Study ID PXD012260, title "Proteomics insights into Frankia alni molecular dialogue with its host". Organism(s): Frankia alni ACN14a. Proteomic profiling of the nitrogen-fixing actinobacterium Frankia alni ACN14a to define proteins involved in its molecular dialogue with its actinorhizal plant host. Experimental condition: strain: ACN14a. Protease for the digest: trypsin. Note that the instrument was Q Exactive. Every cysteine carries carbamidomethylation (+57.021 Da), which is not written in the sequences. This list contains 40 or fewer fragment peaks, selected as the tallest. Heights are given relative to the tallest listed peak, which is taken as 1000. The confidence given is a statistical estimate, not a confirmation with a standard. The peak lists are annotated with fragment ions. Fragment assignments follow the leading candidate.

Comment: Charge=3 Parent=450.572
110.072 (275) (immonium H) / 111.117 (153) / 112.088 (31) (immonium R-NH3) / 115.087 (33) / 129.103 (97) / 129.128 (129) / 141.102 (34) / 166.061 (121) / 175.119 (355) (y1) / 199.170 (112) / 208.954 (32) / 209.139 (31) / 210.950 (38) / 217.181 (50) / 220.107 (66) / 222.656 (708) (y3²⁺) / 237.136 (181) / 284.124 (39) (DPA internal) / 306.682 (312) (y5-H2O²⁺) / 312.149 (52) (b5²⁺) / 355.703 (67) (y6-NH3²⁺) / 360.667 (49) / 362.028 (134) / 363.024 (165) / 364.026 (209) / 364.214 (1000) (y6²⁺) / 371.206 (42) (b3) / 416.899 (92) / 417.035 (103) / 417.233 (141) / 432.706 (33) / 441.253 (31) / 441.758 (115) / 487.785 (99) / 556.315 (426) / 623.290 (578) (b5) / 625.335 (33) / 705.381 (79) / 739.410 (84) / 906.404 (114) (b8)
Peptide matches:
* VRDHDPADIRR | probable
PTMs: none
Monoisotopic mass: 1348.6960 Da
Matched intensity: 55%
Cleavages seen: 4 of 10
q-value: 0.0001
Organism: Frankia alni